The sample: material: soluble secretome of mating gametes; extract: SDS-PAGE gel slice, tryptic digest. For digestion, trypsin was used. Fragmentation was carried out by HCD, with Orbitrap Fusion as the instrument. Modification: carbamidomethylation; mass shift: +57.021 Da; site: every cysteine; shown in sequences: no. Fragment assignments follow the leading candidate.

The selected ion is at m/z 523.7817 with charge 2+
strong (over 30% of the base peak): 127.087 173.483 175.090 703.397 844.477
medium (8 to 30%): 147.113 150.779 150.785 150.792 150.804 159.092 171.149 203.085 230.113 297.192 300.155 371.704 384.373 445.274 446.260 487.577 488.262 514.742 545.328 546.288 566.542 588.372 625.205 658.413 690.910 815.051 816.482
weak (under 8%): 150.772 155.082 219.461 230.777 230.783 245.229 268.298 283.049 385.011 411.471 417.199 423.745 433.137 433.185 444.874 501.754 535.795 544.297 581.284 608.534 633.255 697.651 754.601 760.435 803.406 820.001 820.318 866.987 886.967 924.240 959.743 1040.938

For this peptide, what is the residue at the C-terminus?
Lysine [K].

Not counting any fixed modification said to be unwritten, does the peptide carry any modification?
No reportable modification.

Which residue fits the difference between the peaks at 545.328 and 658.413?
Difference 113.085, in line with leucine or isoleucine (L/I) (residue mass 113.084).

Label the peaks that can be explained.
* 147.113 = y1 +K
* 446.260 = y4 +EAV
* 545.328 = y5 +V
* 658.413 = y6 +L
* 844.477 = y8 +GE
* 488.262 = y9²⁺ +M
* 203.085 = b2 +AM
* 175.090 = a2
* 300.155 = GEL internal

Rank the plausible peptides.
1. AMGELVEAVK: confident, 99%

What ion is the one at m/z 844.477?
The peak at m/z 844.477 is the ion y8, which here means the last 8 residues (GELVEAVK), charge 1+.

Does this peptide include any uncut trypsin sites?
The peptide contains none.